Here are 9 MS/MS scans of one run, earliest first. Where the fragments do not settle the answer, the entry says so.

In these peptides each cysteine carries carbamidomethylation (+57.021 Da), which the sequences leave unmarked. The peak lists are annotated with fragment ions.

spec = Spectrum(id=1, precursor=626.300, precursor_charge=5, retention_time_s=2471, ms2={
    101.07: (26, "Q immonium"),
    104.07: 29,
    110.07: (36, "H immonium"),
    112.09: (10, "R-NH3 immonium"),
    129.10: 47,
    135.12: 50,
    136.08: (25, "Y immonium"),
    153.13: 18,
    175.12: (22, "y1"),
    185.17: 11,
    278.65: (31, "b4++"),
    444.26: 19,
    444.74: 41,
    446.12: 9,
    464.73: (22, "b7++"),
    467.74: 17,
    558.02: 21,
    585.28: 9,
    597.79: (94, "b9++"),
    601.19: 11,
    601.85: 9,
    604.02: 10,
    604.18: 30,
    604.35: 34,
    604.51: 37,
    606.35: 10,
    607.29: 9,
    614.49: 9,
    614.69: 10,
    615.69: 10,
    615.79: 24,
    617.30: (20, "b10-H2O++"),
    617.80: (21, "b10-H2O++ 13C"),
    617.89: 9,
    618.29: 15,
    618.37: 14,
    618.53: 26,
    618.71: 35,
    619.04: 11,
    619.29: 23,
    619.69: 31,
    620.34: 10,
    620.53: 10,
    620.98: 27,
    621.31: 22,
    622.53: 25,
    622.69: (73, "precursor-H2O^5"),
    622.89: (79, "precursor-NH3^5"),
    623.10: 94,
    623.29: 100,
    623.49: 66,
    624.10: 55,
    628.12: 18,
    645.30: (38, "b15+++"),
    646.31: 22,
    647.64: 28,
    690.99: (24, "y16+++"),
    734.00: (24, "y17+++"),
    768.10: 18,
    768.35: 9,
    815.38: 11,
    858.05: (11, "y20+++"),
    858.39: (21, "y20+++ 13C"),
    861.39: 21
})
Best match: RQRDEKDEHGRAYYEFREEAYHSR, 90%
Formula: C133H195N45O44

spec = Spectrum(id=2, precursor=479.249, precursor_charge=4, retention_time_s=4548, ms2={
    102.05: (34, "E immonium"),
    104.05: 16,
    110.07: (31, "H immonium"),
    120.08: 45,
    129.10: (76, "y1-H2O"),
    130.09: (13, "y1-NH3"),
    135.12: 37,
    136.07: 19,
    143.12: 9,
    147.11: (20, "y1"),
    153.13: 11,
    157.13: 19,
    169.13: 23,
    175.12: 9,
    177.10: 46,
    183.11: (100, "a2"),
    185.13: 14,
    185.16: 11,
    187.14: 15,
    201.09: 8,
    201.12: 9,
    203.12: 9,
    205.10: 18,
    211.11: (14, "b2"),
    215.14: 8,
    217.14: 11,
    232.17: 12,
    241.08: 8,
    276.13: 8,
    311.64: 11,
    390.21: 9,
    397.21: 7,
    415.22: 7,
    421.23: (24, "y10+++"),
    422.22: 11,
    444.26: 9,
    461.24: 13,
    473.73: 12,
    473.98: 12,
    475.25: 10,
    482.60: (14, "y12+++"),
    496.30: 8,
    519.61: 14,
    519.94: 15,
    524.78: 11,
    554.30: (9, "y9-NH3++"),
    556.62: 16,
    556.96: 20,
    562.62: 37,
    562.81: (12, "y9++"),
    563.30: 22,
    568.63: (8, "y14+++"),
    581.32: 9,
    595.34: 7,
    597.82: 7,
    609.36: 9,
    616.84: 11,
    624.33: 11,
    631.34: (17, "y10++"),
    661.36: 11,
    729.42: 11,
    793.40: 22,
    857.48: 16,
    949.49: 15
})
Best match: [Gln->pyro-Glu]-QVEEALHQLHARDKEK, 90%
Formula: C82H132N26O27

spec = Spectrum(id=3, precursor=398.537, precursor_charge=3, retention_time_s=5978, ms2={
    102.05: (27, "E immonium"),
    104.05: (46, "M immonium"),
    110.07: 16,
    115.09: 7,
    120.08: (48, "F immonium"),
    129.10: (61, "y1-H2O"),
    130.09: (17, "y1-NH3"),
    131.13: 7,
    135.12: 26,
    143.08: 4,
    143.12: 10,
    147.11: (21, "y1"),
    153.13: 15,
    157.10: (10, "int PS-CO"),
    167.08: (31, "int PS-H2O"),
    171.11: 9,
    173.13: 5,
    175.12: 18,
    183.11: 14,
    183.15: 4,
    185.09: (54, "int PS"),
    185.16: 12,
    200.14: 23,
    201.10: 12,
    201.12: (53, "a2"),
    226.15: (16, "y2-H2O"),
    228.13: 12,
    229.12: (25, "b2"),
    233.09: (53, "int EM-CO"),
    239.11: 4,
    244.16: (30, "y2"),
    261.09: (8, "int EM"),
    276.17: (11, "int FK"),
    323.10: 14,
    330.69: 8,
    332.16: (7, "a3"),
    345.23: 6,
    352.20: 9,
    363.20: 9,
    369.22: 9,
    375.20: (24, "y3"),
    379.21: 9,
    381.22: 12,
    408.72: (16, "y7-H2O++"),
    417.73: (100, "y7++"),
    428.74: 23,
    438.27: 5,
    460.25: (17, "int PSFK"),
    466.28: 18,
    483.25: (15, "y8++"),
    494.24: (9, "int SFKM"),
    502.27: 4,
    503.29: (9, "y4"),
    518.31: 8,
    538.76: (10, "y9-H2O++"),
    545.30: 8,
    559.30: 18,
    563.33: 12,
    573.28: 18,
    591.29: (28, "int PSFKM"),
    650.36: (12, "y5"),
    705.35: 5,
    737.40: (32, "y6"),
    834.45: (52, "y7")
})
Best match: VEMPSFKMPK, 70%; VQ[Deamidated]MPSFKMPK, 20%
More than one peptide fits the precursor and some of the fragments.

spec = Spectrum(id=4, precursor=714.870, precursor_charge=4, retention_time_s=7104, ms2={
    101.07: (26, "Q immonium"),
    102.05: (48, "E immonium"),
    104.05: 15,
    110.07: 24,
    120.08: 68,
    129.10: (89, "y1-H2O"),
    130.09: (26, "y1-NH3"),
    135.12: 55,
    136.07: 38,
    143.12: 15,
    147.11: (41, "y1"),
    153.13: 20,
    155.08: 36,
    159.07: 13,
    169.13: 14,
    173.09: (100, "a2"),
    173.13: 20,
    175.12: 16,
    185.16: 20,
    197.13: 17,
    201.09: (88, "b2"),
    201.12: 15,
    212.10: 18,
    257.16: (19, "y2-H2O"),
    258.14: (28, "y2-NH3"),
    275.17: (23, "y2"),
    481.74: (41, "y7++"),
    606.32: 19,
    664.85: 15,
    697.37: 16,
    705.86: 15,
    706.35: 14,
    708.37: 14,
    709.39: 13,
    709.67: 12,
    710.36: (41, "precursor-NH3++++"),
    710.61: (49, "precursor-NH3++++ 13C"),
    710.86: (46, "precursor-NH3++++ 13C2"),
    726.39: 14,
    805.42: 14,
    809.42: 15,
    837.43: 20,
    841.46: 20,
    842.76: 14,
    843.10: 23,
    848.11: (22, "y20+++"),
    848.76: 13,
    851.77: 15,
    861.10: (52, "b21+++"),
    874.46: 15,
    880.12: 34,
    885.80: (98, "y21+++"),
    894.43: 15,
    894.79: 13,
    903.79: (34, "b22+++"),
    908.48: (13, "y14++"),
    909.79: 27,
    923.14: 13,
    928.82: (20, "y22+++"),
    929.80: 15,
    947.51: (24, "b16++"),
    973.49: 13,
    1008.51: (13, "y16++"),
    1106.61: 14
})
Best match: AELERLQAEAQQLRKEERSWEQK isolated at M+1, 90%
Formula: C121H199N39O41

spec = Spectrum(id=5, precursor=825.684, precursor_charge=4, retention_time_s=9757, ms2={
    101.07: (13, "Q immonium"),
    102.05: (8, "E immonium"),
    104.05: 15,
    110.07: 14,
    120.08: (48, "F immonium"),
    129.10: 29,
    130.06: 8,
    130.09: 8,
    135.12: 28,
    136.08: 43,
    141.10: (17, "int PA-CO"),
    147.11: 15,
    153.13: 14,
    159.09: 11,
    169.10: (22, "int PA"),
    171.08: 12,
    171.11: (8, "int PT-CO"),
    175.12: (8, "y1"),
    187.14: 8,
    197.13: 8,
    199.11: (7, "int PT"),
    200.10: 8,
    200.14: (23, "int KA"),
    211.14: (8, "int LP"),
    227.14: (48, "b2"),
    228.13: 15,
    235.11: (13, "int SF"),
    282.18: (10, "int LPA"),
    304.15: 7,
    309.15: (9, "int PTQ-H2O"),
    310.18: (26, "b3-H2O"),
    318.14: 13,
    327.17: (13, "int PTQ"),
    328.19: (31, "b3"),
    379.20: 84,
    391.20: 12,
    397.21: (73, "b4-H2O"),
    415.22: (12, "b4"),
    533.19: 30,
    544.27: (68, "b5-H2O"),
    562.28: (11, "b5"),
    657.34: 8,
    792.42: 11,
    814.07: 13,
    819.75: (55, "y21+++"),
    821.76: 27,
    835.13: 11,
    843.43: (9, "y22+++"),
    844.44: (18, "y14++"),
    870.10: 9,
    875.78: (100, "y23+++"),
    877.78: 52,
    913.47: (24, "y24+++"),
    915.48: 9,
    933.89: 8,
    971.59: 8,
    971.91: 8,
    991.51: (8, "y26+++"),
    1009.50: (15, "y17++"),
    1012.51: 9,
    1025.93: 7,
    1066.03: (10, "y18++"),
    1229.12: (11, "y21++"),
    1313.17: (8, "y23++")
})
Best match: [Acetyl]-ALTSFLPAPTQLSQDQLEAEEKARSQRSR, 90%
Formula: C140H231N43O49

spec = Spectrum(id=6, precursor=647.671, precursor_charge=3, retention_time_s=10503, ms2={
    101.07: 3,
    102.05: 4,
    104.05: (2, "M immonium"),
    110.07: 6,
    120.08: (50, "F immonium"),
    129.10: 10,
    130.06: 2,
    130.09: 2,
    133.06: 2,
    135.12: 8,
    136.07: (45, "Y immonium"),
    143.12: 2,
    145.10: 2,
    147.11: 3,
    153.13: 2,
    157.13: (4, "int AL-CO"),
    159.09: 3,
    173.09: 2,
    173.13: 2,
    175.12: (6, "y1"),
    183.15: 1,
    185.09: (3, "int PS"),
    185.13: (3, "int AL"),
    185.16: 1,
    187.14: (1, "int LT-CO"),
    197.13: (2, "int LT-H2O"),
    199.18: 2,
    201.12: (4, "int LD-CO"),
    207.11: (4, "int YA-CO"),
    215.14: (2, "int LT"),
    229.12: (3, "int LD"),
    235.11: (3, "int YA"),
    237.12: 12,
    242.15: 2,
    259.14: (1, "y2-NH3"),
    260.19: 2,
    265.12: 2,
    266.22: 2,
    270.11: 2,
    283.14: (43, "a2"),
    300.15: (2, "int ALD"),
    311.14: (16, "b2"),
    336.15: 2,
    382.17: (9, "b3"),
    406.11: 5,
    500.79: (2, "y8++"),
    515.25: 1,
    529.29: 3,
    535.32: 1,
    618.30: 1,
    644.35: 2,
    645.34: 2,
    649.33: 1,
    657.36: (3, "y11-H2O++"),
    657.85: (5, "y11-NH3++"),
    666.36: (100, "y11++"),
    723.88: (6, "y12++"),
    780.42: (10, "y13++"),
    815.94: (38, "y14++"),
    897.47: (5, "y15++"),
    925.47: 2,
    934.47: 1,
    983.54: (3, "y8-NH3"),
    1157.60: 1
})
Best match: FYALDPSFPRMNLLTR, 90%
Formula: C90H137N23O23S

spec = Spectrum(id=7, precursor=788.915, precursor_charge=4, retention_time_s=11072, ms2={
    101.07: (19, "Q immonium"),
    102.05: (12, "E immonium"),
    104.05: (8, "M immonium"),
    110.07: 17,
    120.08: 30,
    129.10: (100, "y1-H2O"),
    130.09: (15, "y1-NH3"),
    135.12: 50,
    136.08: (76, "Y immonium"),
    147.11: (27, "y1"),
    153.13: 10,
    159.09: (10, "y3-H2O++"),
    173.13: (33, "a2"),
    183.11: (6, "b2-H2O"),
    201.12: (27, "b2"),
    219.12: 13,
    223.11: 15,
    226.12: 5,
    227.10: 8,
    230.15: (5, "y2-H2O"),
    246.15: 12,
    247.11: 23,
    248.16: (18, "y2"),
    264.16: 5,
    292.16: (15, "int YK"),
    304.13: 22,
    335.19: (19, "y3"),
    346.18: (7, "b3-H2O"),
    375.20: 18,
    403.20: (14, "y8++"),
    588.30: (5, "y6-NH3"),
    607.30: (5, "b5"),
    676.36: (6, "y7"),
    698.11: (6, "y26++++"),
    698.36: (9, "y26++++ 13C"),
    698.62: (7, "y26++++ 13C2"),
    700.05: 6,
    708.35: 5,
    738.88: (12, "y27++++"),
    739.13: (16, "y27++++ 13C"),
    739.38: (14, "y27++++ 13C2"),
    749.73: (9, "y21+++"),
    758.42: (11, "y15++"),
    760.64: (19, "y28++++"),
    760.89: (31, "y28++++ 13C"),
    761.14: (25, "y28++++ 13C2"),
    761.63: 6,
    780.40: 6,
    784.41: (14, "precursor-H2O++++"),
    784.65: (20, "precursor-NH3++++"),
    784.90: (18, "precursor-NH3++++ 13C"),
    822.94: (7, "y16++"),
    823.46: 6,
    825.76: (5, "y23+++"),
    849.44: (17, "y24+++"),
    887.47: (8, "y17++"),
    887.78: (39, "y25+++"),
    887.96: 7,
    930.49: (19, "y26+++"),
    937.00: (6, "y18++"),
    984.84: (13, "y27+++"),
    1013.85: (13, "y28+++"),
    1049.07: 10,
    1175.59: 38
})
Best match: ISYKDALDRSMVEEGTGLRLLEAAAQSTK, 99%
Formula: C134H226N38O47S

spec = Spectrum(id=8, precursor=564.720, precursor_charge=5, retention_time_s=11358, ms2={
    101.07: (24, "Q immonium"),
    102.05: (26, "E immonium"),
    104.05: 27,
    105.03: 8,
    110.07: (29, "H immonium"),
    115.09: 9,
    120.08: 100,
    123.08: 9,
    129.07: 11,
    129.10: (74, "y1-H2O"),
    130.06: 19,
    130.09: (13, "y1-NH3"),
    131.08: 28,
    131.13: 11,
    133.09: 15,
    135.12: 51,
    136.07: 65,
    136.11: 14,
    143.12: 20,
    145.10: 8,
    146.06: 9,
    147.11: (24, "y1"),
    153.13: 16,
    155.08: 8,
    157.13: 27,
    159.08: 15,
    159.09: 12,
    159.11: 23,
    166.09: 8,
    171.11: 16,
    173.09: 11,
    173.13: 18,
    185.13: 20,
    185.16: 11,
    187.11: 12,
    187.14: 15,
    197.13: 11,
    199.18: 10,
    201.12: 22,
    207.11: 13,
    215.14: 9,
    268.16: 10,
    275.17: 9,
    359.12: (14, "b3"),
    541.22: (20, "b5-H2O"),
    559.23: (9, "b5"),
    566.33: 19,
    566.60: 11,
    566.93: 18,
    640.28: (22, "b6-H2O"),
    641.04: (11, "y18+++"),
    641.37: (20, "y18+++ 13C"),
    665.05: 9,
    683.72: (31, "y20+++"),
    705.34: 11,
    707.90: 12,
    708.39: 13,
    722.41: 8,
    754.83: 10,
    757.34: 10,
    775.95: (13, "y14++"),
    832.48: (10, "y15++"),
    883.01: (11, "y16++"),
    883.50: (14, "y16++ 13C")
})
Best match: DDQVTVIGAGVTLHEALAAAELLKKEK, 90%
Formula: C124H211N33O41

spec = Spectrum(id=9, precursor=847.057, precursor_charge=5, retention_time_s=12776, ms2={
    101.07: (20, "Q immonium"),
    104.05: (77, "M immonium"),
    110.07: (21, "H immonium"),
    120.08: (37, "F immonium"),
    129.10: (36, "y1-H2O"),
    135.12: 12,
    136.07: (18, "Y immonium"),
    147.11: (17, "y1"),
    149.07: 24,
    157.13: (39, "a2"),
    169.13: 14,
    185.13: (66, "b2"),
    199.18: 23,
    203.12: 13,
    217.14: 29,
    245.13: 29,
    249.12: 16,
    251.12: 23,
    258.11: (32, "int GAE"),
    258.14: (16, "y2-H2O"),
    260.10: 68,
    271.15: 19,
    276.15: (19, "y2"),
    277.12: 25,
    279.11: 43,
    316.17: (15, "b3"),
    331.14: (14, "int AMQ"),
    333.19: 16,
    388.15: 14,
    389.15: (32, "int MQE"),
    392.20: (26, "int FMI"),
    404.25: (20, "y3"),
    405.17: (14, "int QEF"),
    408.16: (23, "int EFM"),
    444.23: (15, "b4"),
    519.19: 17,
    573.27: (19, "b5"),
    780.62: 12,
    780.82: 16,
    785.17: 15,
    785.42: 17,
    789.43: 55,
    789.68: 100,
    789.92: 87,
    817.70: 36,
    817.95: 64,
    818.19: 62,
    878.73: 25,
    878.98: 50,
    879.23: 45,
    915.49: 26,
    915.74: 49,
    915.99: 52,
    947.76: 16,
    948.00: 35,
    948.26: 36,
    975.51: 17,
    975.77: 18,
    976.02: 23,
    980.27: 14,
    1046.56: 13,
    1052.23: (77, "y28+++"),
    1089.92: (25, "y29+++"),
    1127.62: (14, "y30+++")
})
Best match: LAMQEFMILPVGAANFREAMRIGAEVYHNLKNVIKEK, 90%
Formula: C190H308N52O51S3

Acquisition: Taxonomy: Homo sapiens. Proteomic profiling of the brain-metastatic breast cancer cell line 231-BR, looking for biomarkers and therapeutic targets of brain metastasis. The runs appear to be fractions or samples (S1-S4) with replicate injections. Q-Exactive Plus LC-MS/MS proteomics of cell lysate; S1-S4 are fractions or sample sets, with 'Neg' and 'Pos' probably denoting set labels. The protease used was trypsin. Fragmentation type: HCD.